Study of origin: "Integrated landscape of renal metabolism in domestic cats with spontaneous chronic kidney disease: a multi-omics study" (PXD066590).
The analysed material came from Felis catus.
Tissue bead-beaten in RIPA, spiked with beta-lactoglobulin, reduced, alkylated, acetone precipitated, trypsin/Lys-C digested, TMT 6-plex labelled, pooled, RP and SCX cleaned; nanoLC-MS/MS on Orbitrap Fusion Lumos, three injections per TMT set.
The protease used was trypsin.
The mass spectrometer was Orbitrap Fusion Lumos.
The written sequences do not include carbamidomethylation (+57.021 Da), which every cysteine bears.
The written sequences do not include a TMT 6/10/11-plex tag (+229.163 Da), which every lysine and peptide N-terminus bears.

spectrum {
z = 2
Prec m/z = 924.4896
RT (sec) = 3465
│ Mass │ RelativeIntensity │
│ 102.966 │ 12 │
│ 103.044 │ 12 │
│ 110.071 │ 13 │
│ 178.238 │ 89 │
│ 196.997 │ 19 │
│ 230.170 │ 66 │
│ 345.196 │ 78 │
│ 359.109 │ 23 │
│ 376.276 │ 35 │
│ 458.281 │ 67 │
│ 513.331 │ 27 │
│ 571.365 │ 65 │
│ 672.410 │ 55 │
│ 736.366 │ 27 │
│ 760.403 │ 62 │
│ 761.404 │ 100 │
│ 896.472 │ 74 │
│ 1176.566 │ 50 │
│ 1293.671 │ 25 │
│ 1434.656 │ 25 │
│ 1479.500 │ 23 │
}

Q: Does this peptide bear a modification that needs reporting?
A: No modification to report.

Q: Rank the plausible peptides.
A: DLLTPCYNEHK - confident, 99%

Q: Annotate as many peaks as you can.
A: b1 = 345.196; b2 = 458.281; tag ion = 230.170; b3 = 571.365; b4 = 672.410; y7 = 1176.566; y1 = 376.276; y2 = 513.331; immonium H = 110.071